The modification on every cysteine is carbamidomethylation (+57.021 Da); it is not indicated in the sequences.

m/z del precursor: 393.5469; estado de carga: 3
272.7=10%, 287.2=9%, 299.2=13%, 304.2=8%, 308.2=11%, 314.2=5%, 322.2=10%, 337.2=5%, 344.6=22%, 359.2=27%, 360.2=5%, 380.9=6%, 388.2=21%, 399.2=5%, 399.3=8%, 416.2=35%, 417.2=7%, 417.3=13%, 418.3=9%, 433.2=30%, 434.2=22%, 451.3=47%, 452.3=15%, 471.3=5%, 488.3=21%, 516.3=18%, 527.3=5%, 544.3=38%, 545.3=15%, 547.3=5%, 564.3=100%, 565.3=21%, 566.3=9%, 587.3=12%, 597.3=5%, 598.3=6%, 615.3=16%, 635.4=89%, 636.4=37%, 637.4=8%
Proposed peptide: SRDGKALERF [99%]
Mods: none; Formula: C50H83N17O16; Precursor mass error: -1.3 ppm; Explained intensity: 75%; Protein's organism: Homo sapiens; Observed mass: 1177.619 Da; Order not shown by the fragments: S1-D3, R9-F10
Identified fragments: {"272.7": "b5++", "299.2": "b6-H2O++", "304.2": "y2-H2O", "308.2": "b6++", "322.2": "y2", "359.2": "b3", "360.2": "b3 iso1", "399.3": "b4-NH3", "416.2": "b4", "417.2": "b4 iso1", "433.2": "y3-H2O", "451.3": "y3", "452.3": "y3 iso1", "527.3": "b5-NH3", "544.3": "b5", "545.3": "b5 iso1", "547.3": "y4-NH3", "564.3": "y4", "565.3": "y4 iso1", "597.3": "b6-H2O", "598.3": "b6-NH3", "615.3": "b6", "635.4": "y5", "636.4": "y5 iso1"}

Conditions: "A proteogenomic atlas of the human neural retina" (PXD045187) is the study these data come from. The origin of the sample is Homo sapiens. The sample was digested using chymotrypsin. Spectrometer: timsTOF Pro 2. The fragment scans are low resolution (about ±0.5 m/z).